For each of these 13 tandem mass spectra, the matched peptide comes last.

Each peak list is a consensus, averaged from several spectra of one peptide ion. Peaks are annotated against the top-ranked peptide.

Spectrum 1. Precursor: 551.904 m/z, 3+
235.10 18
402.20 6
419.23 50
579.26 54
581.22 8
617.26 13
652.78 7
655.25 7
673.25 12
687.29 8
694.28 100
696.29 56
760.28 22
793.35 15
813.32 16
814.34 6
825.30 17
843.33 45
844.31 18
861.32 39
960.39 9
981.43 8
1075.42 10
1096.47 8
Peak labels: 419.23 -> y3 +PFR | 579.26 -> y4 +C(cam) | 694.28 -> y5 +D | 793.35 -> y6 +V | 981.43 -> y8 +ST | 1096.47 -> y9 +D | 617.26 -> y10^2+ +H | 652.78 -> y11^2+ +A | 696.29 -> y12^2+ +S | 673.25 -> b6 | 760.28 -> b7 +S | 861.32 -> b8 +T | 960.39 -> b9 +V | 1075.42 -> b10 +D | 402.20 -> y3-NH3 | 687.29 -> y12-H2O^2+ | 235.10 -> a2
Interpretation: DFSAHDSTVDC(cam)PFR
P(correct): 0.99
Other candidates: n/a
Cleavages seen: 10 of 13

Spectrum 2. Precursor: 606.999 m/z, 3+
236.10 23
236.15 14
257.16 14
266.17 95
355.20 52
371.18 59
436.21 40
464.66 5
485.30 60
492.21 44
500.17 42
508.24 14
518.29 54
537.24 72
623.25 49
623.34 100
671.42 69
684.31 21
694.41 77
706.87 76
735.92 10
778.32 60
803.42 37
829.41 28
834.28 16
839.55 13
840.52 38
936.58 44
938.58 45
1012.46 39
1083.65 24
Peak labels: 485.30 -> y4 | 839.55 -> y7 +QIL | 936.58 -> y8 +P | 1083.65 -> y9 +F | 623.25 -> b6 | 257.16 -> y2-H2O | 355.20 -> y3-NH3
Interpretation: AEGAMYLFPQILLPQK
P(correct): 0.90
Other candidates: n/a
Cleavages seen: 5 of 15

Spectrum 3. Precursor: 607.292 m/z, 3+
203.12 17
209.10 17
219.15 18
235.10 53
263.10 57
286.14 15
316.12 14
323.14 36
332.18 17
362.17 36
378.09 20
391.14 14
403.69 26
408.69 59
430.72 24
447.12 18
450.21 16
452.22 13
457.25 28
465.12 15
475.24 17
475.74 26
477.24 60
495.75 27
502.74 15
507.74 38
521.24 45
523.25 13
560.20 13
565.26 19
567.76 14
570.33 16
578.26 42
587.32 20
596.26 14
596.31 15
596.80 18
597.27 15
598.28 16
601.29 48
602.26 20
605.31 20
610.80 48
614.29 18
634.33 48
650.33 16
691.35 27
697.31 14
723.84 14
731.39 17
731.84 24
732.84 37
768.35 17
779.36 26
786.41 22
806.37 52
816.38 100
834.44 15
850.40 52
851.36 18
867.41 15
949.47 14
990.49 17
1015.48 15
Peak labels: 816.38 -> y6 | 408.69 -> y6^2+ | 507.74 -> y8^2+ +PT | 565.26 -> y9^2+ +D | 209.10 -> b2 +AH | 323.14 -> b3 +N | 521.24 -> b5 +PT | 578.26 -> b6 +G | 691.35 -> b7 +I | 806.37 -> b8 +D | 403.69 -> b8^2+ | 452.22 -> b9^2+ +P | 502.74 -> b10^2+ +T | 450.21 -> y7-H2O^2+ | 601.29 -> parent-H2O^3+ | 286.14 -> internal-GID
Interpretation: AHNPTGIDPTPEQWEK
P(correct): 0.99
Other candidates: n/a
Cleavages seen: 8 of 15

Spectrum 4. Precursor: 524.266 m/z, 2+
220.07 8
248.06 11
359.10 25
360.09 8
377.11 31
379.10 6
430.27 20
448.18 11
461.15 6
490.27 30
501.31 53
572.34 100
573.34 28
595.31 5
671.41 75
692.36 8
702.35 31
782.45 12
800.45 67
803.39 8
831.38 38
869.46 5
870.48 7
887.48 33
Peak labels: 430.27 -> y4 | 501.31 -> y5 +A | 572.34 -> y6 +A | 671.41 -> y7 +V | 800.45 -> y8 +E | 887.48 -> y9 +S | 377.11 -> b3 +C(cam)SE | 359.10 -> b3-H2O | 220.07 -> a2 | 360.09 -> b3-H2O 13C | 573.34 -> y6 13C
Interpretation: C(cam)SEVAAAALR
P(correct): 0.99
Other candidates: n/a
Cleavages seen: 6 of 9

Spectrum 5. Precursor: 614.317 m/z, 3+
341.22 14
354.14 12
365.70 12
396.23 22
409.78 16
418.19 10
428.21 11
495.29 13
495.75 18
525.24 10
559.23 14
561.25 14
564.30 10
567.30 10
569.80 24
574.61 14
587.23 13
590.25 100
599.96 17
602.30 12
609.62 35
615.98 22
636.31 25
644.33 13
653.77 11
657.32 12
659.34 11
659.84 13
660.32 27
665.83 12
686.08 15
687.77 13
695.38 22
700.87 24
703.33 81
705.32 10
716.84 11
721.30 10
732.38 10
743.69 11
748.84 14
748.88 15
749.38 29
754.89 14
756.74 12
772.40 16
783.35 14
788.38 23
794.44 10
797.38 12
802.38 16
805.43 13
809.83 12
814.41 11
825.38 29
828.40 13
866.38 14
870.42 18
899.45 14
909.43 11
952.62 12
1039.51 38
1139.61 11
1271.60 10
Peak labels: 590.25 -> y5 | 703.33 -> y6 +L | 802.38 -> y7 +V | 1271.60 -> y12 | 636.31 -> y12^2+ | 748.88 -> y14^2+ +PK | 814.41 -> y15^2+ +M | 1039.51 -> b11 | 569.80 -> b12^2+ +V | 805.43 -> b16^2+ | 732.38 -> b15-H2O^2+ | 825.38 -> b17-NH3^2+
Interpretation: AAAMPKPPAGFVLDDQGR
P(correct): 0.90
Other candidates: n/a
Cleavages seen: 7 of 17

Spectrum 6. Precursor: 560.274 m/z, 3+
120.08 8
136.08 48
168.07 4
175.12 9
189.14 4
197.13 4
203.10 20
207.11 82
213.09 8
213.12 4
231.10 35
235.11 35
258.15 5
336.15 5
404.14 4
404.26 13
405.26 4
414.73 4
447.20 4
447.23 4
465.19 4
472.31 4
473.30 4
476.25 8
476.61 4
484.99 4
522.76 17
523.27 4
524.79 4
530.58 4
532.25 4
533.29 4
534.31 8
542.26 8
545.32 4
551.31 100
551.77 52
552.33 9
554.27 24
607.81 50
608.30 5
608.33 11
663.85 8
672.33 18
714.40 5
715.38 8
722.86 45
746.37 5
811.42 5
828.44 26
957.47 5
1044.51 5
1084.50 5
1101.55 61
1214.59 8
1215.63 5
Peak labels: 175.12 -> y1 +R | 404.26 -> y3 +KT | 714.40 -> y5 +YF | 828.44 -> y6 +N | 414.73 -> y6^2+ | 957.47 -> y7 +E | 1044.51 -> y8 +S | 522.76 -> y8^2+ | 1101.55 -> y9 +G | 1214.59 -> y10 +I | 607.81 -> y10^2+ | 672.33 -> y11^2+ +E | 722.86 -> y12^2+ +T | 235.11 -> b2 +AY | 336.15 -> b3 +T | 465.19 -> b4 +E | 258.15 -> y2-H2O | 534.31 -> y4-NH3 | 811.42 -> y6-NH3 | 1084.50 -> y9-NH3 | 542.26 -> y9-H2O^2+ | 447.20 -> b4-H2O | 207.11 -> a2 | 554.27 -> parent-H2O^3+ | 203.10 -> internal-TE-CO | 213.09 -> internal-TE-H2O | 231.10 -> internal-TE | 120.08 -> Imm-F | 523.27 -> y8^2+ 13C
Interpretation: AYTEIGSENYFKTR
P(correct): 0.99
Other candidates: n/a
Cleavages seen: 10 of 13

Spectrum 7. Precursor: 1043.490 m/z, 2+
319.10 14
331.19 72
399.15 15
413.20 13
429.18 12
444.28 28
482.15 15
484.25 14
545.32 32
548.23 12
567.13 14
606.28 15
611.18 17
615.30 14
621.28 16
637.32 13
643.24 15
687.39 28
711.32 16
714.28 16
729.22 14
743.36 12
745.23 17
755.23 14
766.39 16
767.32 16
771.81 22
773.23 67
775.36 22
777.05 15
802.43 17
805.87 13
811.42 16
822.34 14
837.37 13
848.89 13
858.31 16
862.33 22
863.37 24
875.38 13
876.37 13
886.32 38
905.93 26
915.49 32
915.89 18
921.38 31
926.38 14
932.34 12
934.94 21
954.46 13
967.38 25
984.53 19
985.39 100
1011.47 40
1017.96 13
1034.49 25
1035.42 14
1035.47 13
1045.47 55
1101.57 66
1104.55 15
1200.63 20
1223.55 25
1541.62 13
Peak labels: 331.19 -> y3 +PSK | 444.28 -> y4 +I | 545.32 -> y5 +T | 687.39 -> y7 +AA | 802.43 -> y8 +D | 915.49 -> y9 +I | 1101.57 -> y11 +GE | 1200.63 -> y12 +V | 773.23 -> b6 | 886.32 -> b7 +L | 985.39 -> b8 +V | 1541.62 -> b14 | 755.23 -> b6-H2O | 921.38 -> b8-CH4SO | 967.38 -> b8-H2O | 1011.47 -> parent-CH4SO^2+ | 429.18 -> internal-EIDA
Interpretation: AM(ox)M(ox)DEYLVGEIDAATIPSK
P(correct): 0.99
Other candidates: n/a
Cleavages seen: 9 of 18

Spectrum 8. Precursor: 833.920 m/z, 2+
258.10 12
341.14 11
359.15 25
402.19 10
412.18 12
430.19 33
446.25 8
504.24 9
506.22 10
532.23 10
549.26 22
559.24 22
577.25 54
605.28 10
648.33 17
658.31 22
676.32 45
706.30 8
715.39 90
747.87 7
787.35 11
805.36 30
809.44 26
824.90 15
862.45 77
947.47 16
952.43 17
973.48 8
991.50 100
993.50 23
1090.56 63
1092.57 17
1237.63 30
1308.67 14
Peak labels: 446.25 -> y4 | 715.39 -> y7 +PTA | 862.45 -> y8 +F | 991.50 -> y9 +E | 1090.56 -> y10 +V | 1237.63 -> y11 +F | 1308.67 -> y12 +A | 747.87 -> y14^2+ +GE | 359.15 -> b4 | 430.19 -> b5 +A | 577.25 -> b6 +F | 676.32 -> b7 +V | 805.36 -> b8 +E | 952.43 -> b9 +F | 973.48 -> y9-H2O | 341.14 -> b4-H2O | 412.18 -> b5-H2O | 559.24 -> b6-H2O | 658.31 -> b7-H2O | 787.35 -> b8-H2O | 402.19 -> a5 | 549.26 -> a6 | 648.33 -> a7 | 824.90 -> parent-H2O^2+ | 258.10 -> internal-GEA
Interpretation: ATGEAFVEFPTAEVAK
P(correct): 0.99
Other candidates: n/a
Cleavages seen: 8 of 15

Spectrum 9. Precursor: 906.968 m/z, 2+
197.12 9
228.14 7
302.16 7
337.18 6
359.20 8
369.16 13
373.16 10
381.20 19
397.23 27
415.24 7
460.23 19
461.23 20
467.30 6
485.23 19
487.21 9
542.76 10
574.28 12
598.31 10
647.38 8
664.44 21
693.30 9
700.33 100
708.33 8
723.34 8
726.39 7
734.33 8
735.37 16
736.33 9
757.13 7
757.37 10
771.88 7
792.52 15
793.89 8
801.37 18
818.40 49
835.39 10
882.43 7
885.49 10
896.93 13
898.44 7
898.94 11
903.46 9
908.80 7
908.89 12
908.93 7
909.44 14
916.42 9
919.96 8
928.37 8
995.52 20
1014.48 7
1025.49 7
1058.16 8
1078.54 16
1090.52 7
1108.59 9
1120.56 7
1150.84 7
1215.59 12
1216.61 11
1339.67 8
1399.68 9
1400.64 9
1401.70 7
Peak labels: 460.23 -> y4 | 574.28 -> y5 +N | 818.40 -> y7 +PF | 1078.54 -> y9 +FL | 1215.59 -> y10 +H | 228.14 -> b3 +AGV | 485.23 -> b5 +QE | 598.31 -> b6 +I | 735.37 -> b7 +H | 882.43 -> b8 +F | 995.52 -> b9 +L | 801.37 -> y7-NH3 | 898.44 -> parent-NH3^2+ | 898.94 -> parent-NH3^2+ 13C
Interpretation: AGVQEIHFLPFNPTDK
P(correct): 0.99
Other candidates: n/a
Cleavages seen: 8 of 15

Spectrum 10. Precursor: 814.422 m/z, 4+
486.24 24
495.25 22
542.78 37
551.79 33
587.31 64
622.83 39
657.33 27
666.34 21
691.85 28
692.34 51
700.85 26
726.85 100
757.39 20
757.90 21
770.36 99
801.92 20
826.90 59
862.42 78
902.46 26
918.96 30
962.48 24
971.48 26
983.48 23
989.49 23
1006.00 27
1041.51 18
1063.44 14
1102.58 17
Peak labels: 983.48 -> y9 | 726.85 -> y14^2+ | 770.36 -> y15^2+ +S | 826.90 -> y16^2+ +I | 862.42 -> y17^2+ +A | 918.96 -> y18^2+ +L | 962.48 -> y19^2+ +S | 1006.00 -> y20^2+ +S | 1041.51 -> y21^2+ +A | 902.46 -> b9 | 989.49 -> b10 +S | 495.25 -> b10^2+ | 1102.58 -> b11 +L | 551.79 -> b11^2+ | 587.31 -> b12^2+ +A | 622.83 -> b13^2+ +A | 666.34 -> b14^2+ +S | 801.92 -> b17^2+ +SLA | 971.48 -> b10-H2O | 486.24 -> b10-H2O^2+ | 542.78 -> b11-H2O^2+ | 657.33 -> b14-H2O^2+ | 700.85 -> b15-H2O^2+ | 757.39 -> b16-H2O^2+ | 757.90 -> b16-H2O^2+ 13C
Interpretation: APHSLDAPLSLAASSLAISPDGSISAELSHPSR
P(correct): 0.90
Other candidates: n/a
Cleavages seen: 12 of 32

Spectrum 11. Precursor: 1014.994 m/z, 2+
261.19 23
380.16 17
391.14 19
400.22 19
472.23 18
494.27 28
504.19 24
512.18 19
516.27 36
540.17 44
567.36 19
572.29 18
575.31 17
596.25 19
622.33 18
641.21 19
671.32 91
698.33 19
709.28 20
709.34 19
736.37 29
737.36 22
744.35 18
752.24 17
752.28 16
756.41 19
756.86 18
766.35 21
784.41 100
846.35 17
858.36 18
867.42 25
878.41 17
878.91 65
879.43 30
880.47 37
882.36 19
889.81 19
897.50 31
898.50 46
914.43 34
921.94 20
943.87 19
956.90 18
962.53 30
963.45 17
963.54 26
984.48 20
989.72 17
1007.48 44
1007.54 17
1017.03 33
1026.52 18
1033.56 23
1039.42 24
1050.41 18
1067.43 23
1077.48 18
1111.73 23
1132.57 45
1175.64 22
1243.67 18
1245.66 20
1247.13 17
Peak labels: 494.27 -> y4 | 622.33 -> y5 +Q | 736.37 -> y6 +N | 962.53 -> y8 +LL | 1033.56 -> y9 +A | 540.17 -> b4 | 641.21 -> b5 +T | 882.36 -> b7 +QL | 1067.43 -> b9 +NA | 1243.67 -> y11-NH3 | 752.24 -> b6-NH3 | 1050.41 -> b9-NH3 | 737.36 -> y6 13C | 963.54 -> y8 13C
Interpretation: C(cam)SYETQLNALLNQYGVR
P(correct): 0.99
Other candidates: n/a
Cleavages seen: 8 of 16

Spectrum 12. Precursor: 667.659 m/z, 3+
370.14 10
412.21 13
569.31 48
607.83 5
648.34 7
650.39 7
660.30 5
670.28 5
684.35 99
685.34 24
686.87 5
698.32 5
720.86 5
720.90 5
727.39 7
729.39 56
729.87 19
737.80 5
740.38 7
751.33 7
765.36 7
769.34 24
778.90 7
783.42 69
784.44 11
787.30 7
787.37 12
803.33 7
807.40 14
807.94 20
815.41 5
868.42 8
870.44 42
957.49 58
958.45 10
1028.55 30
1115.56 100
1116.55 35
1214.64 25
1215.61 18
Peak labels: 569.31 -> y5 | 684.35 -> y6 +D | 783.42 -> y7 +V | 870.44 -> y8 +S | 957.49 -> y9 +S | 1028.55 -> y10 +A | 1115.56 -> y11 +S | 1214.64 -> y12 +V | 607.83 -> y12^2+ | 729.39 -> y15^2+ +SGV | 778.90 -> y16^2+ +V | 807.40 -> y17^2+ +G | 787.37 -> b10 | 648.34 -> y13-H2O^2+ | 720.86 -> y15-NH3^2+ | 370.14 -> b5-H2O | 670.28 -> b9-H2O | 769.34 -> b10-H2O | 868.42 -> b11-H2O | 685.34 -> y6 13C | 1116.55 -> y11 13C
Interpretation: AGDGSGVSGVVSASSVDGSIHR
P(correct): 0.99
Other candidates: n/a
Cleavages seen: 11 of 21

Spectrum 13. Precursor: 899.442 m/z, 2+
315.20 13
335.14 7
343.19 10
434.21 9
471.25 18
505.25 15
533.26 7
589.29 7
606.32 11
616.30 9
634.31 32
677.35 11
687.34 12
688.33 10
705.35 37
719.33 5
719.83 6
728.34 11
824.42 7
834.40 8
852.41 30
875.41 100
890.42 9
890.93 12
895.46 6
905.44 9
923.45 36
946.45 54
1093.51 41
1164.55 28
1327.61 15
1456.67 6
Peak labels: 335.14 -> y2 +C(cam)R | 434.21 -> y3 +V | 505.25 -> y4 +A | 875.41 -> y7 +PC(cam)I | 946.45 -> y8 +A | 1093.51 -> y9 +F | 1164.55 -> y10 +A | 1327.61 -> y11 +Y | 728.34 -> y12^2+ +Q | 343.19 -> b4 | 471.25 -> b5 +Q | 634.31 -> b6 +Y | 705.35 -> b7 +A | 852.41 -> b8 +F | 923.45 -> b9 +A | 616.30 -> b6-H2O | 687.34 -> b7-H2O | 834.40 -> b8-H2O | 905.44 -> b9-H2O | 315.20 -> a4 | 606.32 -> a6 | 677.35 -> a7 | 824.42 -> a8 | 895.46 -> a9 | 890.42 -> parent-H2O^2+ | 890.93 -> parent-NH3^2+ | 688.33 -> b7-H2O 13C
Interpretation: ATGIQYAFAPC(cam)IAVC(cam)R
P(correct): 0.99
Other candidates: n/a
Cleavages seen: 9 of 15

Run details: Taxonomy: Zea mays. Precursors were fragmented using CID.